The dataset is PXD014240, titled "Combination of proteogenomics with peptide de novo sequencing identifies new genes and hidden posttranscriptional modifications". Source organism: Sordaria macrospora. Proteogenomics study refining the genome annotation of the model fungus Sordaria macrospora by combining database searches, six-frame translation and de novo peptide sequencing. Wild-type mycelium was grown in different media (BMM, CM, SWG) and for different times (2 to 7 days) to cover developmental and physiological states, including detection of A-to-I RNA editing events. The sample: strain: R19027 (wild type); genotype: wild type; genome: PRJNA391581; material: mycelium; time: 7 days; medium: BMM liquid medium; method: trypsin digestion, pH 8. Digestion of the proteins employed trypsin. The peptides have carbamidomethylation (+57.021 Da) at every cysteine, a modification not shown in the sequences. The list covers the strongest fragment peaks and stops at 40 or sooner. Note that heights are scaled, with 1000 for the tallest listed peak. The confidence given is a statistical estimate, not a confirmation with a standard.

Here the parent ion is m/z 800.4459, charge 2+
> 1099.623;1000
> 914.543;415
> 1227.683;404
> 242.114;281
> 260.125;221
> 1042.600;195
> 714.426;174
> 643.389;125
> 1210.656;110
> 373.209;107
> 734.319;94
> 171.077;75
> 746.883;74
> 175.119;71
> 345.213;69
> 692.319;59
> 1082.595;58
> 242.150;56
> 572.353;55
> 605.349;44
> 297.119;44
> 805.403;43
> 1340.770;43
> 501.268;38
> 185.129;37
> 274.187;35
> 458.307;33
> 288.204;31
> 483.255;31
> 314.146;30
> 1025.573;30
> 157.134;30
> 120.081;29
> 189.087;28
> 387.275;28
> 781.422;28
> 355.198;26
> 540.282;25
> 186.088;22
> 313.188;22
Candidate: TSALQGQLSAANALVR
Confidence: near certain
Modifications: none; Chemical formula: C67H118N22O23; Mass error: +2.0 ppm; Explained intensity: 90%; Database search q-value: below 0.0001; From protein: Uncharacterized protein (SMACR_01306, A0A8S8ZXV2); Residues: 1053-1068; Species: Sordaria macrospora; Neutral mass: 1598.877 Da
Annotated peaks: int. AL-CO (157.134) | b2-H2O (171.077) | y1 (175.119) | int. AL (185.129) | int. QG (186.088) | b2 (189.087) | b3-H2O (242.114) | int. LQ (242.150) | b3 (260.125) | y2 (274.187) | int. ALQ (313.188) | int. QGQ (314.146) | a4 (345.213) | b4-H2O (355.198) | b4 (373.209) | y3 (387.275) | y4 (458.307) | b5-H2O (483.255) | b5 (501.268) | b6-H2O (540.282) | y5 (572.353) | y6 (643.389) | y7 (714.426) | b8-H2O (781.422) | y9 (914.543) | y10-NH3 (1025.573) | y10 (1042.600) | y11-NH3 (1082.595) | y11 (1099.623) | y12-NH3 (1210.656) | y12 (1227.683) | y13 (1340.770)